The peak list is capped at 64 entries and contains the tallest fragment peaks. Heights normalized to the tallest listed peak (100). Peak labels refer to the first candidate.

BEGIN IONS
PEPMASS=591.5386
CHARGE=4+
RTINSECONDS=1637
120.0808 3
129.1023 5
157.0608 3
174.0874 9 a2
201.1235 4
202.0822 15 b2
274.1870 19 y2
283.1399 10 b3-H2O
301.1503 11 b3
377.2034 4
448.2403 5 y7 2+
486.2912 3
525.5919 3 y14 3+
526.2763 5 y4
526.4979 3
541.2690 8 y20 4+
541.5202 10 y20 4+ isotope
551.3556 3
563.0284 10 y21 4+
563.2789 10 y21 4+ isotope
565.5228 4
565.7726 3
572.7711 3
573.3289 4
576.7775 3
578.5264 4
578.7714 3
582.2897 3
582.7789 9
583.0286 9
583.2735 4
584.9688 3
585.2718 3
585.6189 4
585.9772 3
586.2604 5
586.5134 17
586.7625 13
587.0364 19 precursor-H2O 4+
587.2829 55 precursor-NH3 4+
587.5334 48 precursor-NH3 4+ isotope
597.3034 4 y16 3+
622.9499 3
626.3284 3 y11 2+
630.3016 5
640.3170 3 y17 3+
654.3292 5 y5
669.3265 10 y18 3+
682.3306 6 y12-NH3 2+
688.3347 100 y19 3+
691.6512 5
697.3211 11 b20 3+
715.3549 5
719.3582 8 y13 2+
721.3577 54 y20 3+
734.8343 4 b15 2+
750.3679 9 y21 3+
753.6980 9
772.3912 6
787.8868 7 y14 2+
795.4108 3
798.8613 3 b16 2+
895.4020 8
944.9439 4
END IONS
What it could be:
* NSVGSESKHGEGALDQLQHDVR, 0.99
Theoretical neutral mass: 2362.1262 Da | Bonds covered: 14 of 21 | Observed mass: 2362.125 Da | Stretches of unproven order: S7-K8, G10-E11, G12-D15, H19-D20, V21-R22

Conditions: Sample details: run type: standard. Fragment ions were generated by HCD. The sample consists of synthetic peptides.